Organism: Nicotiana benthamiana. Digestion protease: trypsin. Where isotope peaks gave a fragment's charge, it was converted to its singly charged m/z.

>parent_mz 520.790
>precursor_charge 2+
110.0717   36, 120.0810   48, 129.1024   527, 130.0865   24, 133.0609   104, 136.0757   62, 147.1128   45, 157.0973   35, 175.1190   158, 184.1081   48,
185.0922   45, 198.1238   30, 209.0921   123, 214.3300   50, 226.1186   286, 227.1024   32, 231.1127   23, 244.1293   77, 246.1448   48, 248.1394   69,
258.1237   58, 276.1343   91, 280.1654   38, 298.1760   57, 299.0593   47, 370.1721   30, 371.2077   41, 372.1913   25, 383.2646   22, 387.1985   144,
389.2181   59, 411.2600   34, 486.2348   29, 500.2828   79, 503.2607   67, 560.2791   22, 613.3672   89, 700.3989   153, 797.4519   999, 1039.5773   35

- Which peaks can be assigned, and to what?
  175.1190 y1 +R; 387.1985 y3 +PD; 500.2828 y4 +I; 613.3672 y5 +L; 700.3989 y6 +S; 797.4519 y7 +P; 244.1293 b2 +DK; 370.1721 y3-NH3; 226.1186 b2-H2O; 227.1024 b2-NH3; 157.0973 int(PS-CO); 185.0922 int(PS); 280.1654 int(PSL-H2O); 298.1760 int(PSL); 411.2600 int(PSLI)

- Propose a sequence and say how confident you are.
  DKPSLIPDR, confident, 99%

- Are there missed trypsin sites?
  No missed sites.

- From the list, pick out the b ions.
  b2.

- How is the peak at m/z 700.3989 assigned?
  That peak, m/z 700.3989, is y6: the last 6 residues (SLIPDR), charge 1+.

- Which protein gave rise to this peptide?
  YTH domain-containing family protein (LOC104216148, A0A1U7VRD4, Nicotiana sylvestris), residues 426 to 434; it is shared, with other genes numbering 1.